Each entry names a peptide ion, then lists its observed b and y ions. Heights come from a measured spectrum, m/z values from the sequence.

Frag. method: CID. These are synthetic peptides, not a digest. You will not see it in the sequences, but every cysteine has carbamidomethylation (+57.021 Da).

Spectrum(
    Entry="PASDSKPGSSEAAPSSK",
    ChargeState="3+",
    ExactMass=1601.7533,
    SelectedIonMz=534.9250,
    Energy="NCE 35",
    peak_mz=[169.097, 234.145, 256.129, 371.156, 418.230, 457.714, 458.188, 489.267, 509.246, 557.754, 560.304, 573.293, 586.283, 593.273, 616.810, 641.799, 674.323, 689.346, 717.839, 728.831, 753.358, 776.378, 863.411, 920.432, 1017.485, 1185.538],
    relInt=[7, 2, 3, 10, 14, 2, 3, 6, 12, 2, 9, 5, 5, 3, 30, 1, 9, 6, 100, 2, 43, 4, 2, 2, 29, 1],
    assignment=["b2", "y2", "b3", "b4", "y4", "b10²⁺", "b5", "y5", "y11²⁺", "b12²⁺", "y6", "y12²⁺", "b6", "b13²⁺", "y13²⁺", "b14²⁺", "y14²⁺", "y7", "y15²⁺", "b16²⁺", "y16²⁺", "y8", "y9", "y10", "y11", "b13"]
)

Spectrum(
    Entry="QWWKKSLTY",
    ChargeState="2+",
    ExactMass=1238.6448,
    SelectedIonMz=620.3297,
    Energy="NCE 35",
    peak_mz=[283.129, 529.793, 556.300, 611.340, 739.435, 925.514],
    relInt=[50, 100, 50, 100, 100, 100],
    assignment=["y2", "b8²⁺", "y8²⁺", "y5", "y6", "y7"]
)

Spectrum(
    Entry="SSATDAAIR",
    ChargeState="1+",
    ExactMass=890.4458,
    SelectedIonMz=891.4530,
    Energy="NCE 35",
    peak_mz=[288.203, 359.240, 430.277, 462.183, 533.220, 545.304, 604.257, 717.341],
    relInt=[4, 4, 100, 2, 3, 4, 5, 7],
    assignment=["y2", "y3", "y4", "b5", "b6", "y5", "b7", "b8"]
)

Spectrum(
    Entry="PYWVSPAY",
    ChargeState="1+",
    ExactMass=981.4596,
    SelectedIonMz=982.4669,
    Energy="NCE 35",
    peak_mz=[350.171, 437.203, 447.203, 536.271, 546.271, 633.303, 722.351, 730.356, 801.393],
    relInt=[12, 18, 33, 3, 28, 100, 9, 8, 36],
    assignment=["y3", "y4", "b3", "y5", "b4", "b5", "y6", "b6", "b7"]
)

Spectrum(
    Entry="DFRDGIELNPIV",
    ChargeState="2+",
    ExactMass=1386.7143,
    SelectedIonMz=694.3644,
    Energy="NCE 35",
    peak_mz=[328.223, 419.204, 442.266, 530.757, 534.231, 555.350, 563.317, 579.283, 591.252, 635.825, 636.851, 684.393, 704.336, 797.477, 833.379, 946.463, 969.525, 1060.506, 1157.559],
    relInt=[11, 3, 6, 3, 1, 10, 2, 21, 3, 100, 32, 13, 5, 3, 4, 12, 7, 38, 1],
    assignment=["y3", "b3", "y4", "b9²⁺", "b4", "y5", "y10²⁺", "b10²⁺", "b5", "b11²⁺", "y11²⁺", "y6", "b6", "y7", "b7", "b8", "y9", "b9", "b10"]
)

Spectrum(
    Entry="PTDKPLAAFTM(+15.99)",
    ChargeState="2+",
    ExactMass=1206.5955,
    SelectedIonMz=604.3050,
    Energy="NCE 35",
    peak_mz=[199.108, 267.101, 314.135, 326.687, 362.205, 397.724, 414.169, 442.230, 447.741, 471.258, 485.206, 505.255, 521.782, 539.282, 555.779, 556.244, 652.366, 669.328, 723.404, 766.380, 794.441, 894.475, 941.509, 1009.502, 1042.557, 1110.550],
    relInt=[3, 45, 10, 1, 2, 4, 50, 25, 2, 8, 23, 3, 24, 6, 4, 15, 22, 3, 56, 30, 100, 26, 83, 19, 58, 7],
    assignment=["b2", "y2", "b3", "b6²⁺", "b7²⁺", "b8²⁺", "y3", "b4", "y8²⁺", "b9²⁺", "y4", "y9²⁺", "b10²⁺", "b5", "y10²⁺", "y5", "b6", "y6", "b7", "y7", "b8", "y8", "b9", "y9", "b10", "y10"]
)